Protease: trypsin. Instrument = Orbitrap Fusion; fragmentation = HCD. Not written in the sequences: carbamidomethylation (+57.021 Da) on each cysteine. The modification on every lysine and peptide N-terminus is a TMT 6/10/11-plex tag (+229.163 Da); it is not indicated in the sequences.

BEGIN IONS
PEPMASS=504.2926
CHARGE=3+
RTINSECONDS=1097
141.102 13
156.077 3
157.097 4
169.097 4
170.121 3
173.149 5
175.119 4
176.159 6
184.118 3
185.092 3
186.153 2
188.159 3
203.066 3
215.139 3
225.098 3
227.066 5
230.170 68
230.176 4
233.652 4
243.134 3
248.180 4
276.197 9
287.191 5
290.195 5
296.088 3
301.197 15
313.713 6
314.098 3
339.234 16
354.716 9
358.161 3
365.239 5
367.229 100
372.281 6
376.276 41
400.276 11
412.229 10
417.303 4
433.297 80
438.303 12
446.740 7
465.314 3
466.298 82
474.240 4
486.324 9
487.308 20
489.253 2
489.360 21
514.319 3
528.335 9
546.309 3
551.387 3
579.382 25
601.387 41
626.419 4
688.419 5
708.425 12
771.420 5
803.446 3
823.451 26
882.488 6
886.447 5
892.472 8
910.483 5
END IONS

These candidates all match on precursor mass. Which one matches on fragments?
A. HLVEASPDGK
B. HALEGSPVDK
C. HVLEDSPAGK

C
Matched b and y fragment ions: 9 for A, 3 for B and 17 for C.

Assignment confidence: firm
Interpreted peaks:
141.102 int PA-CO
157.097 int SP-CO
169.097 int PA
184.118 b1++
185.092 int SP
203.066 int DS
215.139 int LE-CO
230.170 whole tag
233.652 b2++
243.134 int LE
290.195 b3++
301.197 y4++
339.234 a1
354.716 b4++
358.161 int LED
367.229 b1
376.276 y1
412.229 b5++
433.297 y2
438.303 a2
446.740 b6-H2O++
466.298 b2
486.324 y3-H2O
487.308 y3-NH3
551.387 a3
579.382 b3
601.387 y4
688.419 y5
708.425 b4
803.446 y6
823.451 b5
882.488 a6
892.472 b6-H2O
910.483 b6